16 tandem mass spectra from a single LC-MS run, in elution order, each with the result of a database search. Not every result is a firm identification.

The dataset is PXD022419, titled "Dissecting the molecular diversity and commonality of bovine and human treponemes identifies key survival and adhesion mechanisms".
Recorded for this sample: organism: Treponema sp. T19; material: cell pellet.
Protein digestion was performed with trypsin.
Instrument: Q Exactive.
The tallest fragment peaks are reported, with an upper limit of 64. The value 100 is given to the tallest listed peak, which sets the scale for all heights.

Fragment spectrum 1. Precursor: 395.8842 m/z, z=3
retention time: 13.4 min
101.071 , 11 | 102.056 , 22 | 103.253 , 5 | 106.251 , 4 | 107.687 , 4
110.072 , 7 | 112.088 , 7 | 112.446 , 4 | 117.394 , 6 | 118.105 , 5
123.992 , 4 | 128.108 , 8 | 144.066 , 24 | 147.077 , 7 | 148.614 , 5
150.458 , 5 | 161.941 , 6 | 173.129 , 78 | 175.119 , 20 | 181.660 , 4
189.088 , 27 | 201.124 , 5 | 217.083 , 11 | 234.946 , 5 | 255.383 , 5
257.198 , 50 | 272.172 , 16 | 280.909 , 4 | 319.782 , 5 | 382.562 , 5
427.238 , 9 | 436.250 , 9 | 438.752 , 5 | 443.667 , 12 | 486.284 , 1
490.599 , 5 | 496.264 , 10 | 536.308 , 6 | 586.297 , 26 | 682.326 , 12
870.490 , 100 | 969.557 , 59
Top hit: DTVKRPEQGR (confidence 40%)
Assigned peaks: 101.071 [imm. Q]; 102.056 [imm. E]; 112.088 [imm. R-17]; 173.129 [int. TV-28]; 175.119 [y1]; 189.088 [a2]; 201.124 [int. TV]; 217.083 [b2]; 427.238 [y7-17^2+]; 586.297 [y5]; 870.490 [y7]; 969.557 [y8]

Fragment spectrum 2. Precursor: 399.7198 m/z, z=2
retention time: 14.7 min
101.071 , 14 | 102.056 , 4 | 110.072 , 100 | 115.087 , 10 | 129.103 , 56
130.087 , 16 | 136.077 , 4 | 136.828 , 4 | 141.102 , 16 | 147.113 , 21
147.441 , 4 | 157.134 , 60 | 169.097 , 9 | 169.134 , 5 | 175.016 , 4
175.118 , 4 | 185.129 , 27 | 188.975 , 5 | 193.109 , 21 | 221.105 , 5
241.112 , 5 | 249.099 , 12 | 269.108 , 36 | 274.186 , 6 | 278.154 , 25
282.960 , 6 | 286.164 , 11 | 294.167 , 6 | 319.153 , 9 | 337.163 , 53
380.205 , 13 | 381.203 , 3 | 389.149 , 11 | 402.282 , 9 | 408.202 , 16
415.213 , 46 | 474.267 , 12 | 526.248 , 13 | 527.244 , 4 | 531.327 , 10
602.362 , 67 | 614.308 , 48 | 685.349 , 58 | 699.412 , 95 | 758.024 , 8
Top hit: LAAQHMK (confidence 85%)
Modifications: none; Elemental formula: C34H59N11O9S; Precursor mass error: +4.1 ppm; Matched intensity: 61%; Residues whose order the peaks leave open: A3-Q4
Assigned peaks: 101.071 [imm. Q]; 110.072 [imm. H]; 129.103 [y1-18]; 130.087 [y1-17]; 147.113 [y1]; 157.134 [a2]; 185.129 [b2]; 241.112 [int. HM-28]; 269.108 [int. HM]; 278.154 [y2]; 337.163 [int. AQH]; 408.202 [int. AAQH]; 415.213 [y3]; 526.248 [y4-17]; 614.308 [y5]; 685.349 [y6]

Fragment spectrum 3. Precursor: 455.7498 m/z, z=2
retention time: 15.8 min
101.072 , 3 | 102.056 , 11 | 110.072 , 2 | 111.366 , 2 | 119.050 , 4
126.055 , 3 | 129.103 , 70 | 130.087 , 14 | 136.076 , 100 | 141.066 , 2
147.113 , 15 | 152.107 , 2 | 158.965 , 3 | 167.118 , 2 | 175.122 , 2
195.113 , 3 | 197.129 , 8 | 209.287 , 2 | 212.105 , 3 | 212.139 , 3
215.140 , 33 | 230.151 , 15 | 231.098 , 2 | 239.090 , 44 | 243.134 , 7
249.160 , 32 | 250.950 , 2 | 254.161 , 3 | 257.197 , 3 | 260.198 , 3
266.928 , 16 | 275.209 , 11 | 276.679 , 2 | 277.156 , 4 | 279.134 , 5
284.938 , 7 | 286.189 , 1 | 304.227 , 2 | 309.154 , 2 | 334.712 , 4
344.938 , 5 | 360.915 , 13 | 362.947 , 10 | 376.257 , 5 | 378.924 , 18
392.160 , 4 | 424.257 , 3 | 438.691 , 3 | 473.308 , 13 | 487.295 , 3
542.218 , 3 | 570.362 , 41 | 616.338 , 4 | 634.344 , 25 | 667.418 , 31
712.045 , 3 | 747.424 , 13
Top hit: YLEETKK (confidence 80%)
Assigned peaks: 102.056 [imm. E]; 129.103 [y1-18]; 130.087 [y1-17]; 136.076 [imm. Y]; 147.113 [y1]; 249.160 [a2]; 257.197 [y2-18]; 275.209 [y2]; 277.156 [b2]; 376.257 [y3]; 487.295 [y4-18]; 616.338 [y5-18]; 634.344 [y5]; 747.424 [y6]

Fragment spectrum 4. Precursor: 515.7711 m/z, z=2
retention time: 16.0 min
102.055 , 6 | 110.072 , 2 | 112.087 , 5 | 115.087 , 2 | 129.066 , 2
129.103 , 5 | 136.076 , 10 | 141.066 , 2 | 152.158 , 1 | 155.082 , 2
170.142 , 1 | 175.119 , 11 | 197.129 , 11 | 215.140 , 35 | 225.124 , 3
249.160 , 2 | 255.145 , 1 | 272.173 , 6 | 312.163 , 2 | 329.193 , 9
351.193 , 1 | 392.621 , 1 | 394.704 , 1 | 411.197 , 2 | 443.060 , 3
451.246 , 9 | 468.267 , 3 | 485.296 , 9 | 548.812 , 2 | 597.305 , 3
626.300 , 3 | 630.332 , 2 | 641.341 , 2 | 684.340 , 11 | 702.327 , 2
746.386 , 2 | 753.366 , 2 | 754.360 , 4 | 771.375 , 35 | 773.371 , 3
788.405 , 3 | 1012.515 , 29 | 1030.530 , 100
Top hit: unknown

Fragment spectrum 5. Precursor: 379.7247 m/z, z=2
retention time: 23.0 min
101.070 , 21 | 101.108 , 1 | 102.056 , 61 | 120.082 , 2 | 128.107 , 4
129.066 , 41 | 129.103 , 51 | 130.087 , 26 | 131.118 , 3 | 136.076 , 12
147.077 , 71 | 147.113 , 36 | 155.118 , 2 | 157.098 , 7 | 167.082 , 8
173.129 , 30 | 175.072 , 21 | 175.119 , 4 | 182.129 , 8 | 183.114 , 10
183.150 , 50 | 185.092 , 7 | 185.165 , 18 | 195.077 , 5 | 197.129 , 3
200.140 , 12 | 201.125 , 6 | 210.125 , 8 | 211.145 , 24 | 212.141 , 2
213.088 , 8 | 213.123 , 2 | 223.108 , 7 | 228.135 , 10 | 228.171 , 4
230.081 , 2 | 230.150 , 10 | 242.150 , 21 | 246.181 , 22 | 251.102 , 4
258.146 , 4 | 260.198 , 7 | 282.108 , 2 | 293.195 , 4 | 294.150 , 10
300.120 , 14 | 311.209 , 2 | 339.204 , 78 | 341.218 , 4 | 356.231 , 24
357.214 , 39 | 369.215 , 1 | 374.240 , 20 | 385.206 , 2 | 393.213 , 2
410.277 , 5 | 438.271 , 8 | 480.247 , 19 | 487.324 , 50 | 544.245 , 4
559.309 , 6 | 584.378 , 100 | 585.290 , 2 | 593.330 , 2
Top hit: SSPIQVK (confidence 90%)
Modifications: none; Elemental formula: C33H59N9O11; Precursor mass error: +1.9 ppm; Matched intensity: 55%; Residues whose order the peaks leave open: none
Assigned peaks: 101.070 [imm. Q]; 101.108 [imm. K]; 129.103 [y1-18]; 130.087 [y1-17]; 147.077 [a2]; 147.113 [y1]; 175.072 [b2]; 228.171 [y2-18]; 246.181 [y2]; 339.204 [int. PIQ]; 341.218 [int. IQV]; 356.231 [y3-18]; 357.214 [y3-17]; 374.240 [y3]; 385.206 [b4]; 438.271 [int. PIQV]; 487.324 [y4]; 584.378 [y5]

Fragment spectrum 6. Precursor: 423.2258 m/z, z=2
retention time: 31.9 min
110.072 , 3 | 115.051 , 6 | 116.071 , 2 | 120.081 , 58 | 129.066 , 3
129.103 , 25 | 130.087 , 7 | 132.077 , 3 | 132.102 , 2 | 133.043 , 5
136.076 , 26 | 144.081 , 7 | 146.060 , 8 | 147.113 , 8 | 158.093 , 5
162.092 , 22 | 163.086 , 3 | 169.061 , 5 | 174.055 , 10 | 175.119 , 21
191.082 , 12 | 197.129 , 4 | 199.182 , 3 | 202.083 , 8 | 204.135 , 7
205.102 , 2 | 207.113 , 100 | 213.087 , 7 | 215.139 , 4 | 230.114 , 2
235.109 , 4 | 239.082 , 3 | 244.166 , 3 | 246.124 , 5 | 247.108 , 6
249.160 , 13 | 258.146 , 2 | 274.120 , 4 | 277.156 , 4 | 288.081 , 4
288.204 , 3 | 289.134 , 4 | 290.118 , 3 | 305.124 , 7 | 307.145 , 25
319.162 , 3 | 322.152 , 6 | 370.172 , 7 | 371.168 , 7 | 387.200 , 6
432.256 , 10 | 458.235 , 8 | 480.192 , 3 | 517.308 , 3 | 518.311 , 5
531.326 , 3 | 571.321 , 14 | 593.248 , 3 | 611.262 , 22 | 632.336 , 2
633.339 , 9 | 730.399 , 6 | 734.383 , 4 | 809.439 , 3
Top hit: no reliable match

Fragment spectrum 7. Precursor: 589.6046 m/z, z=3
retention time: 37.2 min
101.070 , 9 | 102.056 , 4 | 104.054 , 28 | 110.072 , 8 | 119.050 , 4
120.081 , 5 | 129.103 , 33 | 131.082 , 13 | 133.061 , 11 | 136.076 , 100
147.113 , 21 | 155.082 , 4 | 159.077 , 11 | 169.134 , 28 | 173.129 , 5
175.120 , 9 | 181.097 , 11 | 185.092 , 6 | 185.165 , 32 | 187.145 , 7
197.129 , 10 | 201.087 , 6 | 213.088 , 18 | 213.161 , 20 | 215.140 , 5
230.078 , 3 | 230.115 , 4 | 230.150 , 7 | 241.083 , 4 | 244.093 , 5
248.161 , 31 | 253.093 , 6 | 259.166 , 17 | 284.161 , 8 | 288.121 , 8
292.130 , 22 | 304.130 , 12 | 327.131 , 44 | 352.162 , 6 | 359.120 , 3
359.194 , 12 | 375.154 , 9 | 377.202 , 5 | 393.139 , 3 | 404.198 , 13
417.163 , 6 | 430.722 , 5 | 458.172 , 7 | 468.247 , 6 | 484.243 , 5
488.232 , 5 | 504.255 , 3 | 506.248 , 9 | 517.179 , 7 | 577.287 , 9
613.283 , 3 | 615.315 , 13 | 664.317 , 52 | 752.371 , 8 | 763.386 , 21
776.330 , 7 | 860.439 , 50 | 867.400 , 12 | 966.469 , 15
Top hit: unidentified

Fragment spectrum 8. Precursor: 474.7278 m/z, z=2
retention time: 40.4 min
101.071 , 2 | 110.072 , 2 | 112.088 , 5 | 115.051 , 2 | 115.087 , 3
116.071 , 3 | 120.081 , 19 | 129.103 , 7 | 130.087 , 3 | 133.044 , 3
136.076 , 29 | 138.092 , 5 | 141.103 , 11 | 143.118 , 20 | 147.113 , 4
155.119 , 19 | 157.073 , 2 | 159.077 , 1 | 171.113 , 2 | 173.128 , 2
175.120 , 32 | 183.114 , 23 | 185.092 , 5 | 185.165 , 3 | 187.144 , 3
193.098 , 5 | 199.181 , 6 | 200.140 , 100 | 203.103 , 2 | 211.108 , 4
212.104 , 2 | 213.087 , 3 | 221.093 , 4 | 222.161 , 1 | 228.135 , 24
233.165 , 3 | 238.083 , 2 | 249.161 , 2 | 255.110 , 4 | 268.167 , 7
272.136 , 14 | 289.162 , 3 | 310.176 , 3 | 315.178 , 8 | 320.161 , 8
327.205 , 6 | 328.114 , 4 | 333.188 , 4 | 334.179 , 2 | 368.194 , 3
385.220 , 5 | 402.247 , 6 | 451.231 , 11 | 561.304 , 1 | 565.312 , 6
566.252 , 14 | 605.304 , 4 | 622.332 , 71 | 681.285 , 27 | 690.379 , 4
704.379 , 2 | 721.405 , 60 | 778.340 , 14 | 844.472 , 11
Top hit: GLPDDFER (confidence 75%)
Assigned peaks: 112.088 [imm. R-17]; 120.081 [imm. F]; 143.118 [a2]; 171.113 [b2]; 175.120 [y1]; 268.167 [b3]; 328.114 [int. PDD]; 451.231 [y3]; 681.285 [y5]; 778.340 [y6]
Further peaks fit a co-eluting peptide: NLVGYINR (2+, m/z 474.77): 228.135 [b2]; 289.162 [y2]; 327.205 [b3]; 402.247 [y3]; 565.312 [y4]; 622.332 [y5]; 721.405 [y6]

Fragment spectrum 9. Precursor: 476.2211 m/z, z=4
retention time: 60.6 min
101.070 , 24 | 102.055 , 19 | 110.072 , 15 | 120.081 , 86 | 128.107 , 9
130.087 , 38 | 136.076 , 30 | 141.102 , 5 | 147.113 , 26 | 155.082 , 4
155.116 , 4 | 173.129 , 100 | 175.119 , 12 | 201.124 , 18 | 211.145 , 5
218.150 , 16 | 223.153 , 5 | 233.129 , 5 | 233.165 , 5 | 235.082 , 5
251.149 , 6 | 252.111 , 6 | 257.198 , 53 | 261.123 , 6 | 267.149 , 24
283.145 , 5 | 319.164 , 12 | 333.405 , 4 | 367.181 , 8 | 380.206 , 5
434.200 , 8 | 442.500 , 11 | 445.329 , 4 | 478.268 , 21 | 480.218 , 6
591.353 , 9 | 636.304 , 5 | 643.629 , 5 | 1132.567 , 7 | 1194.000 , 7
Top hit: none found

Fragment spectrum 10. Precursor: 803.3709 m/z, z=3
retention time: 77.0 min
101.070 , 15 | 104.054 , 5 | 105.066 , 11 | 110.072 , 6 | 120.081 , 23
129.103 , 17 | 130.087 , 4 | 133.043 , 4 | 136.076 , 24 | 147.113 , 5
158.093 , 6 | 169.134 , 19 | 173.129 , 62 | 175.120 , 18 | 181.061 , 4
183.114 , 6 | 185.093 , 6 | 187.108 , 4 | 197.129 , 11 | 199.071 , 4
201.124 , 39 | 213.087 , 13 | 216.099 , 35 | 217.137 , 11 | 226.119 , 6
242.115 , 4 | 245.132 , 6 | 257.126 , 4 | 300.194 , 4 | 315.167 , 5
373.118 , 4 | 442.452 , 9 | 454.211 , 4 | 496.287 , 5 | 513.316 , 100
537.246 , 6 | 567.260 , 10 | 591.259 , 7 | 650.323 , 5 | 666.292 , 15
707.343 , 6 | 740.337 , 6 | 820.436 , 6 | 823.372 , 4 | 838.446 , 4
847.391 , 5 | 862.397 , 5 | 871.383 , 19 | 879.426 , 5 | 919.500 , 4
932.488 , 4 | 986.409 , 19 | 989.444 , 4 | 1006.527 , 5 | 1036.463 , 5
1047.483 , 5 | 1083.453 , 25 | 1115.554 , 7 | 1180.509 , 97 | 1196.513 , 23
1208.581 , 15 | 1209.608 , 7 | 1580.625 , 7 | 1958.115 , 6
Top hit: unknown

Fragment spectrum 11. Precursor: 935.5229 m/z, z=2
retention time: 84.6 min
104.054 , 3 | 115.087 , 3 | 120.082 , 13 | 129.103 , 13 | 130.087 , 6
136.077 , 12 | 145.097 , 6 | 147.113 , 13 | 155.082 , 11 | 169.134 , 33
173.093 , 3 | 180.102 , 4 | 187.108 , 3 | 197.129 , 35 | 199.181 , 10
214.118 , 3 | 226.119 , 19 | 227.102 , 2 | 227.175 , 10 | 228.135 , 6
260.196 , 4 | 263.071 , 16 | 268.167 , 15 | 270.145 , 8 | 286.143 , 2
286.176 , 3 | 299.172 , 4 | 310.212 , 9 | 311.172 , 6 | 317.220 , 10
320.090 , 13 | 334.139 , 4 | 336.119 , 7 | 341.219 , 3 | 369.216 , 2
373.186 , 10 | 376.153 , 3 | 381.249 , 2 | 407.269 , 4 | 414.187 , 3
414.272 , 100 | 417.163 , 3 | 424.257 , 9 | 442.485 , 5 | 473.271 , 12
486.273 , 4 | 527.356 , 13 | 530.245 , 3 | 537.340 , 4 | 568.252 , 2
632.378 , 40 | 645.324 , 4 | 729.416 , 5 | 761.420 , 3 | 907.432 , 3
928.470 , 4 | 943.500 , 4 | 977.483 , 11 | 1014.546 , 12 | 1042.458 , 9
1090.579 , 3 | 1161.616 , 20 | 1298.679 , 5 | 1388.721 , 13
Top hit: unknown
Several fragments fit a peptide of similar m/z: LLM(+15.99)DGYFADVSDIPGLK (2+, m/z 935.47): 147.113 [y1]; 227.175 [b2]; 260.196 [y2]; 317.220 [y3]; 414.272 [y4]; 527.356 [y5]; 729.416 [y7]; 1014.546 [y10]; 1042.458 [b9]; 1161.616 [y11]

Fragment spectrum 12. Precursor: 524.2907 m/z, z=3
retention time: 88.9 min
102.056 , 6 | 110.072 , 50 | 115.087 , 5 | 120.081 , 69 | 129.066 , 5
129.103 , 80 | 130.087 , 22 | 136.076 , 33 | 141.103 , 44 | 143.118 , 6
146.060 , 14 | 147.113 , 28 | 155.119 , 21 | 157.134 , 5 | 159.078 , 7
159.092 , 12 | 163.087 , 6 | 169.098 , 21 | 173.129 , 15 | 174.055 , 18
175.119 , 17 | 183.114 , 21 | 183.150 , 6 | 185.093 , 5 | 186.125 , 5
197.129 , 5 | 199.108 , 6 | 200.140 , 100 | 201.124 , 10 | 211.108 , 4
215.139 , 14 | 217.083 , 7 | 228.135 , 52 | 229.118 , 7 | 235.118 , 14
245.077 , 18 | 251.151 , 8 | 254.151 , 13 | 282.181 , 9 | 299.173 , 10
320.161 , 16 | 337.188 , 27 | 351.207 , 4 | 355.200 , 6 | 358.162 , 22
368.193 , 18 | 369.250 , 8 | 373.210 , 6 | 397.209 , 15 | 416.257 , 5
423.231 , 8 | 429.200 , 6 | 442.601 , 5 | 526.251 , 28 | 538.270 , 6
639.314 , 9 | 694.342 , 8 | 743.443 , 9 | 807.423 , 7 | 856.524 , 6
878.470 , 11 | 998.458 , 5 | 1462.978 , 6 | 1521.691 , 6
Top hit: no peptide assigned

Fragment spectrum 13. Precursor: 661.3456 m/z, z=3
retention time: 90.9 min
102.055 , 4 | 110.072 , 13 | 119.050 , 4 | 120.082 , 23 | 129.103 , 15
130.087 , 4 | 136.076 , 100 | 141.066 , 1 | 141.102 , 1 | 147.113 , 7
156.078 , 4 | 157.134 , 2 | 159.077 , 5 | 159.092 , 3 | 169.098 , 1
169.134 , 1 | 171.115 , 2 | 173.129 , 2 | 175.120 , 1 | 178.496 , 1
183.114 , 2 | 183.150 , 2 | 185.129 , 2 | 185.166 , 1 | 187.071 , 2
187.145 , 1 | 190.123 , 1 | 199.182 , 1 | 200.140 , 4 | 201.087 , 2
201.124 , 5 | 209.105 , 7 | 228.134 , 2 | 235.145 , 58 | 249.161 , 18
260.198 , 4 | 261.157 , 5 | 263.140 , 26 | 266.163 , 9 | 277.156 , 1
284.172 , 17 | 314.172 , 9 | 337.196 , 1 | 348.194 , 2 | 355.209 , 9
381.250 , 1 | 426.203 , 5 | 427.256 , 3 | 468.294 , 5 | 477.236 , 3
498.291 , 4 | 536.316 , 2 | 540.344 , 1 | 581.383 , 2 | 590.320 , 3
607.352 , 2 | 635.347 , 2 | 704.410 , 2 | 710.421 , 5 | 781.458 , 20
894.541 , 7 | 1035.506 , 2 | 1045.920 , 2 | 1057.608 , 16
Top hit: no reliable match

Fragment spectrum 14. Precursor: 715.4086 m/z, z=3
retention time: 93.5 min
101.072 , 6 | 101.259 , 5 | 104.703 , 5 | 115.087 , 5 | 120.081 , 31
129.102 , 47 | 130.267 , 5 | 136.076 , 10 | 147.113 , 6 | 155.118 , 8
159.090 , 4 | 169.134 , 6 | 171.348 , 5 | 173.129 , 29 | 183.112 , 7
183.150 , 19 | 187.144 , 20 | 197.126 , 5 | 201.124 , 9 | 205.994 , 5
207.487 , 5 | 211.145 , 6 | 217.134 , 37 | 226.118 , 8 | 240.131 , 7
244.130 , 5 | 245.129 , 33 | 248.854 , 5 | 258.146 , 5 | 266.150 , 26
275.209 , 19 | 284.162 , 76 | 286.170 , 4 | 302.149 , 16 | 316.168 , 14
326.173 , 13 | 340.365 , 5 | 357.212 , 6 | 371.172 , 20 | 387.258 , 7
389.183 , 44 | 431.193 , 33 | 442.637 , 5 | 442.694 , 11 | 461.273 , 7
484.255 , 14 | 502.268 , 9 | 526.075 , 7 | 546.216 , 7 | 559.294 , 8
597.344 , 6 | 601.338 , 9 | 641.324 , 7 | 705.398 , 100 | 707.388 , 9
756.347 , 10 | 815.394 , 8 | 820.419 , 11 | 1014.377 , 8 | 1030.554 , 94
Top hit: LSTIPFGSIVVPIDPFADKK (confidence 90%)
Modifications: none; Elemental formula: C102H162N22O28; Precursor mass error: +5.2 ppm; Matched intensity: 71%; Residues whose order the peaks leave open: L1-S2, T3-V11, P12-I13, P15-F16, A17-D18
Assigned peaks: 120.081 [imm. F]; 129.102 [y1-18]; 147.113 [y1]; 173.129 [a2]; 183.112 [b2-18]; 183.150 [int. IP-28]; 201.124 [b2]; 211.145 [int. IP]; 217.134 [int. PF-28]; 244.130 [int. DK]; 245.129 [int. PF]; 258.146 [int. GSI]; 275.209 [y2]; 284.162 [b3-18]; 302.149 [int. PFG]; 316.168 [int. PFA]; 326.173 [int. PID]; 357.212 [int. GSIV]; 389.183 [int. PFGS]; 431.193 [int. DPFA]; 461.273 [y4]; 502.268 [int. PFGSI]; 601.338 [int. PFGSIV]; 705.398 [y6]; 820.419 [y7]; 1030.554 [y9]

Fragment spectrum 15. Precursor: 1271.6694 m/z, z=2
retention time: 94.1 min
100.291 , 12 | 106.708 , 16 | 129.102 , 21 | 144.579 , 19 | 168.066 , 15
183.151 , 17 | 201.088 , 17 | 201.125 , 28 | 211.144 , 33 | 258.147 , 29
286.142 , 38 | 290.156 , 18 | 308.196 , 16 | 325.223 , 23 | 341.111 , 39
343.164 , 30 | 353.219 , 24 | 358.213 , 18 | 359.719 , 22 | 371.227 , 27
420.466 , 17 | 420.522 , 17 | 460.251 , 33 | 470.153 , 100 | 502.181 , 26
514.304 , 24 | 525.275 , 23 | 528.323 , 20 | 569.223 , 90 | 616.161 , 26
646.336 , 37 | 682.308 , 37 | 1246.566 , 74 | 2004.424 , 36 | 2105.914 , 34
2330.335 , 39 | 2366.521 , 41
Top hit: GISIIGDIPIFVAPDSSDVWANQK (confidence 60%)
Assigned peaks: 129.102 [y1-18]; 258.147 [b3]; 353.219 [b4-18]; 371.227 [b4]; 460.251 [y4]; 646.336 [y5]; 1246.566 [y11]

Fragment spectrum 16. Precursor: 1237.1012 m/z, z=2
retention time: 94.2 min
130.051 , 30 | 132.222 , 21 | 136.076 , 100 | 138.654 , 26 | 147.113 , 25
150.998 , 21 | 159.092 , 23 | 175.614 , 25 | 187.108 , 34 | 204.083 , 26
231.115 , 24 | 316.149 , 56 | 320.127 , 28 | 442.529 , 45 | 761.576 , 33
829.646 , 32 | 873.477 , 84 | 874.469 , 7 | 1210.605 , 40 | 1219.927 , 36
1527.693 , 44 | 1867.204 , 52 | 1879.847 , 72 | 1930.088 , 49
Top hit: no peptide assigned